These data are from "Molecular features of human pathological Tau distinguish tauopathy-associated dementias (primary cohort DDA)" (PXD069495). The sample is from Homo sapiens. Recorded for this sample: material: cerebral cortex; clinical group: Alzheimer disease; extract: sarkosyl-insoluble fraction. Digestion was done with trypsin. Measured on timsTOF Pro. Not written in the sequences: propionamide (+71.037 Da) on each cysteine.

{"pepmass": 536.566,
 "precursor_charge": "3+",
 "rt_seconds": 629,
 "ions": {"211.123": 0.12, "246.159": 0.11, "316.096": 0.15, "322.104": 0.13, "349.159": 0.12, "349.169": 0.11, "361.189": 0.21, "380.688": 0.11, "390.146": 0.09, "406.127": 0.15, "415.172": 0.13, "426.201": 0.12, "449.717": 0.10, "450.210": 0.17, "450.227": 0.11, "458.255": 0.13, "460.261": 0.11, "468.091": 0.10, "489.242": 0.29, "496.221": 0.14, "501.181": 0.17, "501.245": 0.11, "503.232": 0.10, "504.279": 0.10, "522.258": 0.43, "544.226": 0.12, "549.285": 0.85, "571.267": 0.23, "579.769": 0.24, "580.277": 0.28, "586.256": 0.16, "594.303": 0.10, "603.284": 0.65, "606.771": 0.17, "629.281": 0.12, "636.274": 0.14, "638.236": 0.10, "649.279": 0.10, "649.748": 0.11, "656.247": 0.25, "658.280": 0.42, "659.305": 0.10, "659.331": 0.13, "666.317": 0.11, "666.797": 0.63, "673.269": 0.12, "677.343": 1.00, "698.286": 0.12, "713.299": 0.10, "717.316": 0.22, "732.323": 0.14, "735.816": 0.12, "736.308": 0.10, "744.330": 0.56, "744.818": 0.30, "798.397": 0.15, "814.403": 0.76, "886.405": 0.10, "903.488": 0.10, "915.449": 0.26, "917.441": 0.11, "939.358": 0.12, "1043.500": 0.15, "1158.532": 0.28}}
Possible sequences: {"CTCN[Deamidated]GATHQVTCR": "very high"}
Modified residues: deamidation on N4 | Chemical formula: C61H102N22O23S3 | Matched intensity: 47% | Bonds covered: 10 of 12 | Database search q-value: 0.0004 | Protein match: IgGFc-binding protein (FCGBP, Q9Y6R7) | Protein's organism: Homo sapiens | Neutral mass: 1606.676 Da | Residues whose order the peaks leave open: G5-A6, C12-R13
Peak assignments:
y2+ 349.169
y7-NH3++ 449.717
y3+ 450.210
int QVTC 503.232
y9++ 522.258
y4+ 549.285
y10-NH3++ 571.267
y10++ 579.769
y10++ iso1 580.277
y11-NH3++ 658.280
y5-H2O+ 659.331
y11++ 666.797
y5+ 677.343
y12++ 717.316
y6+ 814.403
y7+ 915.449
y9+ 1043.500
y10+ 1158.532